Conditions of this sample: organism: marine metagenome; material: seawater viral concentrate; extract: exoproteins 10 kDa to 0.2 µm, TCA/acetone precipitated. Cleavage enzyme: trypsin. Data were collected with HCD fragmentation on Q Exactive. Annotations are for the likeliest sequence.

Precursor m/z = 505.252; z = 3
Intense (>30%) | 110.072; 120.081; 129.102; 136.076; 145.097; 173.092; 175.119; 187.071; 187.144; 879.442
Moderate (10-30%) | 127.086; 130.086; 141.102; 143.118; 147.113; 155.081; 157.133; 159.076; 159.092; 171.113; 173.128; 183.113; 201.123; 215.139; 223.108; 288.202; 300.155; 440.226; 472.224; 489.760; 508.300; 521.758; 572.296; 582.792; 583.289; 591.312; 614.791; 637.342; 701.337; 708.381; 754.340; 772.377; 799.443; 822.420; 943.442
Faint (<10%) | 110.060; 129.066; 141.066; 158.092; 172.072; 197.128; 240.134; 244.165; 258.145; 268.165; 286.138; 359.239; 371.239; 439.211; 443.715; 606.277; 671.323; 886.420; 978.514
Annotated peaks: y1 (175.119), y2 (288.202), y4 (572.296), y5 (701.337), y6 (772.377), y7 (886.420), y7^2+ (443.715), y8 (943.442), y8^2+ (472.224), y9^2+ (521.758), y11^2+ (614.791), b2 (173.092), y1-17 (158.092), y3-64 (371.239), y4-64 (508.300), y5-64 (637.342), y6-64 (708.381), y7-64 (822.420), y8-64 (879.442), y8-64^2+ (440.226), y9-64 (978.514), y9-64^2+ (489.760), y11-64^2+ (582.792), y11-17^2+ (606.277), b2-18 (155.081), b3-18 (268.165), a2 (145.097), internal GEV (286.138), internal IGE (300.155), immonium H (110.072), y11-64^2+ M+1 (583.289)
Possible identities: {"ATIGEVGNAEHM[+15.9949]LR": "high"}
Modified residues: oxidation on M12
Monoisotopic mass: 1512.7355 Da
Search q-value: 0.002
Residues whose order the peaks leave open: A1-T2, G4-E5, H11-M12